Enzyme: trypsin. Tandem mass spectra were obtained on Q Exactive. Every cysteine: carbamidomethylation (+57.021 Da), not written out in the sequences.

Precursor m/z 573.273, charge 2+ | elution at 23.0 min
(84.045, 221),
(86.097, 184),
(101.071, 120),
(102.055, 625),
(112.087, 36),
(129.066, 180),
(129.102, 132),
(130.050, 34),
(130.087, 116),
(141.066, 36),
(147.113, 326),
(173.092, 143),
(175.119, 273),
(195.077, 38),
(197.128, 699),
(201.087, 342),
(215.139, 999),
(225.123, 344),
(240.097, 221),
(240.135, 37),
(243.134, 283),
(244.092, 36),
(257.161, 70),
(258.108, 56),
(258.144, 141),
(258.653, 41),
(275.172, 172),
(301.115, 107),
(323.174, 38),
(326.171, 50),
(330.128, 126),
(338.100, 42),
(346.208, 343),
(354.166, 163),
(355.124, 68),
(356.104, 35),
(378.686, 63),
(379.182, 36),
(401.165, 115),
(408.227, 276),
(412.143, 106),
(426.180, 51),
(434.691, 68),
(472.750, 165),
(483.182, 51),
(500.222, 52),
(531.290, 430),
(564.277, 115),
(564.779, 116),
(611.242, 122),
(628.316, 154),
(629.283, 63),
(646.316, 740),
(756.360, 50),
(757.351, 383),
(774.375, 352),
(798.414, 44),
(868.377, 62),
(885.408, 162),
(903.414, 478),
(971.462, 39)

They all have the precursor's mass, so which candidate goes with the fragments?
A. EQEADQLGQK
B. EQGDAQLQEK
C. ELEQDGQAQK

Choice C (ELEQDGQAQK). Matches among the b and y ions: 3 for A, 2 for B and 8 for C.

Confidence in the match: very strong, 99%
Fragment annotation: {"147.113": "y(1)", "275.172": "y(2)", "346.208": "y(3)", "531.290": "y(5)", "646.316": "y(6)", "774.375": "y(7)", "903.414": "y(8)", "243.134": "b(2)", "129.102": "y(1)-H2O", "130.087": "y(1)-NH3", "257.161": "y(2)-H2O", "258.144": "y(2)-NH3", "629.283": "y(6)-NH3", "756.360": "y(7)-H2O", "757.351": "y(7)-NH3", "378.686": "y(7)-H2O(2+)", "379.182": "y(7)-NH3(2+)", "885.408": "y(8)-H2O", "225.123": "b(2)-H2O", "354.166": "b(3)-H2O", "102.055": "a(1)", "215.139": "a(2)", "240.097": "internal EQ-H2O", "244.092": "internal QD", "258.108": "internal EQ", "301.115": "internal QDG", "84.045": "E-H2O immonium", "86.097": "L/I immonium", "101.071": "Q immonium"}